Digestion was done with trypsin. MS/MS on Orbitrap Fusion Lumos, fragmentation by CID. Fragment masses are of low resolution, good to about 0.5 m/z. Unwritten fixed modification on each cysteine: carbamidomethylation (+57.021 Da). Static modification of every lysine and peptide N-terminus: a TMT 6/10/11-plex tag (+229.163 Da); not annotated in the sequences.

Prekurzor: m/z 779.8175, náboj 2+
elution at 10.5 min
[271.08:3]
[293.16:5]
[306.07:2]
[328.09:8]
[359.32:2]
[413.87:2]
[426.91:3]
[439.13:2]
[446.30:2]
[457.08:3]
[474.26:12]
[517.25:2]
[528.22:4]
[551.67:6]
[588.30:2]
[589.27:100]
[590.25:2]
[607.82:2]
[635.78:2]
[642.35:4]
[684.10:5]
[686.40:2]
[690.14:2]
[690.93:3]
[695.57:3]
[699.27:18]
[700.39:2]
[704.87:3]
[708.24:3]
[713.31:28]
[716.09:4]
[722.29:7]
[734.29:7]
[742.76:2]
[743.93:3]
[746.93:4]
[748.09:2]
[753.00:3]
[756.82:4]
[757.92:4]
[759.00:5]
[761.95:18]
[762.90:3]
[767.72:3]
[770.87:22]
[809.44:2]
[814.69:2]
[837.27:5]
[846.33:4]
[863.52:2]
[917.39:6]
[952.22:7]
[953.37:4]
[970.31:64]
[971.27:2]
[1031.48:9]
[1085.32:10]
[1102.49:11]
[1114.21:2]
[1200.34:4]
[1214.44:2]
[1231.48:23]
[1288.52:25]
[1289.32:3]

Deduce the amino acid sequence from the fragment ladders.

Precursor at m/z 779.8175 and 2+, hence neutral mass 1557.620 Da.

y series, reading in from the C-terminus, initial value water plus a proton (19.018):
y2 271.08: +252.06 = a gap that fits D + H (order open)
y3 328.09: +57.01 = G
y4 457.08: +128.99 = E
y5 528.22: +71.14 = A
y6 642.35: +114.13 = N
y7 713.31: +70.96 = A
y9 970.31: +257.00 = a gap that fits A + W, or C(+57.02) + P, or E + Q, or R + T (order open)
y10 1085.32: +115.01 = D
y11 1200.34: +115.02 = D
Going from the last y ion to the whole peptide (MH+): 358.29 = E with the terminal +229.16

b series (read from the N-terminus; start 1.007, a proton):
b2 474.26: +473.25 = a gap that fits D + E, or F + P, or L/I + M, or M(+15.99) + P, after taking off the terminal +229.16 (order open)
b3 589.27: +115.01 = D
b4 686.40: +97.13 = P
b5 846.33: +159.93 = C(+57.02)
b6 917.39: +71.06 = A
b7 1031.48: +114.09 = N
b8 1102.49: +71.01 = A
b9 1231.48: +128.99 = E
b10 1288.52: +57.04 = G
Last b -> MH+ - H2O (whole peptide): 252.10 = a gap that fits D + H (order open)

From these steps alone: EDDPCANAEG[252.06].

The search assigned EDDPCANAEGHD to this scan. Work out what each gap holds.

252.06: HD, 252.086 by calculation
Whole peptide: calculated 1557.620 Da, measured 1557.620.

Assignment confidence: 0.99
Fragment annotation: 271.08: y2, 328.09: y3, 439.13: y4-H2O, 446.30: a2, 457.08: y4, 474.26: b2, 528.22: y5, 589.27: b3, 590.25: b3 isotope, 642.35: y6, 686.40: b4, 713.31: y7, 770.87: prec-H2O 2+, 846.33: b5, 917.39: b6, 970.31: y9, 971.27: y9 isotope, 1031.48: b7, 1085.32: y10, 1102.49: b8, 1200.34: y11, 1214.44: b9-NH3, 1231.48: b9, 1288.52: b10, 1289.32: b10 isotope